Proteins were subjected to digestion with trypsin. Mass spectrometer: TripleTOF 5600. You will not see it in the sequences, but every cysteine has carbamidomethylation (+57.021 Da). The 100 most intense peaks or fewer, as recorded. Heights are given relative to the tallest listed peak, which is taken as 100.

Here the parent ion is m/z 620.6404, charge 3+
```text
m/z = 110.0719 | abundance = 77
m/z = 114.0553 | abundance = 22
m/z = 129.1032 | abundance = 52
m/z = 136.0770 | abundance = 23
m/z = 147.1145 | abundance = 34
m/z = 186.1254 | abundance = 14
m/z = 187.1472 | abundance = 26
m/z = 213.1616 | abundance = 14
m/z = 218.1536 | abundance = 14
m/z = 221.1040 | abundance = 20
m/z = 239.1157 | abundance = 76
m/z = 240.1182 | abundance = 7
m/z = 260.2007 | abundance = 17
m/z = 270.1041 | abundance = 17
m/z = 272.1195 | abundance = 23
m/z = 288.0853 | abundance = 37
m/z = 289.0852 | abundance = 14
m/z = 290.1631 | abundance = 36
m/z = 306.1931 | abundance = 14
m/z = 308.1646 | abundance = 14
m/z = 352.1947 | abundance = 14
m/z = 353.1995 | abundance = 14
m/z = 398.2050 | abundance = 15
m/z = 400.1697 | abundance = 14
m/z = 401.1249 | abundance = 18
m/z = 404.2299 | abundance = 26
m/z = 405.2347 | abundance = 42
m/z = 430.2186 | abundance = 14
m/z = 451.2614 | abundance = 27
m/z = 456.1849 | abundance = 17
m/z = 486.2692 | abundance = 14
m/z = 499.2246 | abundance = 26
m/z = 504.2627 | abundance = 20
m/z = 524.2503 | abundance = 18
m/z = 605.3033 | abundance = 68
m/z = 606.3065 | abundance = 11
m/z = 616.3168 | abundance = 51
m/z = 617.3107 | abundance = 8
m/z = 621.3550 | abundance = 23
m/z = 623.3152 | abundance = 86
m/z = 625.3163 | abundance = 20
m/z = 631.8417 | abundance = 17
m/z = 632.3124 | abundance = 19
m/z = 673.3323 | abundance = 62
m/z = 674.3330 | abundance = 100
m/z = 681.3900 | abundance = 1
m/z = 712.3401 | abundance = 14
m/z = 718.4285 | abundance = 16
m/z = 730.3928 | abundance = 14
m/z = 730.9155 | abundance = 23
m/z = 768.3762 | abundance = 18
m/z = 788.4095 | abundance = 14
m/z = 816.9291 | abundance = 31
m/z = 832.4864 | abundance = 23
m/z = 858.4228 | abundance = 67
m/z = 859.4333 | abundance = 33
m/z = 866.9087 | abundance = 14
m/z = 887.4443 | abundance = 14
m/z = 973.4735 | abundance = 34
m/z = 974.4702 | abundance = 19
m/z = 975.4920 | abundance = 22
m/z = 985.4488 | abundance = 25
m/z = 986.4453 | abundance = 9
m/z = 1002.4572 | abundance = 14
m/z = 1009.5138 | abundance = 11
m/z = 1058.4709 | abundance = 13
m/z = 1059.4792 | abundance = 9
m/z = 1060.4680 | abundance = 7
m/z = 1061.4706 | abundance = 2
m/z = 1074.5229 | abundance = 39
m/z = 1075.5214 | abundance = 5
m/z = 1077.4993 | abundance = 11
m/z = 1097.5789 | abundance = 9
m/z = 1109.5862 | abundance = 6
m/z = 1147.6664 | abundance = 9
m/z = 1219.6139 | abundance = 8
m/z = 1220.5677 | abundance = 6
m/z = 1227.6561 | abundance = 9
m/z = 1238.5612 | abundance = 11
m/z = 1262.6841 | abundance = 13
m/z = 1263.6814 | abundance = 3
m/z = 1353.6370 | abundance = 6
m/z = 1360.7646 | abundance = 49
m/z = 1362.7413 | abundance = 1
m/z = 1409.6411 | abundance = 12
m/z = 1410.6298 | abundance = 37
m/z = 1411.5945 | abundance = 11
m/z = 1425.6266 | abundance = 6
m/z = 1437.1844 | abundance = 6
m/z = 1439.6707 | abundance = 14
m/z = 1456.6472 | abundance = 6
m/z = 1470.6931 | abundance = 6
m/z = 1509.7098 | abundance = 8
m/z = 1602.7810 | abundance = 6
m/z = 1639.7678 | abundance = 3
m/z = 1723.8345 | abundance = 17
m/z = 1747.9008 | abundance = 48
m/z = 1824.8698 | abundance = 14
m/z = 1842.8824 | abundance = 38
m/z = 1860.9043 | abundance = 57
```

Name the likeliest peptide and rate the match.
HTIVGDYTDGKGPDWAK, 0.90

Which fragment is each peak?
y1 = 147.1145; y2 = 218.1536; y3 = 404.2299; y5 = 616.3168; y6 = 673.3323; y9 = 973.4735; y10 = 1074.5229; y13 = 1409.6411; b2 = 239.1157; b3 = 352.1947; b4 = 451.2614; b6 = 623.3152; b8 = 887.4443; b9 = 1002.4572; b14 = 1456.6472; y1-H2O = 129.1032; y11-NH3 = 1220.5677; b2-H2O = 221.1040; b6-H2O = 605.3033; b7-H2O = 768.3762; b14-NH3 = 1439.6707; a8 = 859.4333; int(KGPD) = 398.2050; immonium H = 110.0719; immonium Y = 136.0770; b2 M+1 = 240.1182; b6-H2O M+1 = 606.3065; y9 M+1 = 974.4702; y10 M+1 = 1075.5214

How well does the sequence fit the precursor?
The calculated value is m/z 620.6356, and the resulting error is +7.7 ppm.

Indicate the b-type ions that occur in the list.
b2, b3, b4, b6, b8, b9 and b14.

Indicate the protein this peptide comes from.
Serotransferrin (A0A8C1Y1W7), residues 532 to 548 (not unique: other genes encoding it, 19).

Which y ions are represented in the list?
y1, y2, y3, y5, y6, y9, y10 and y13.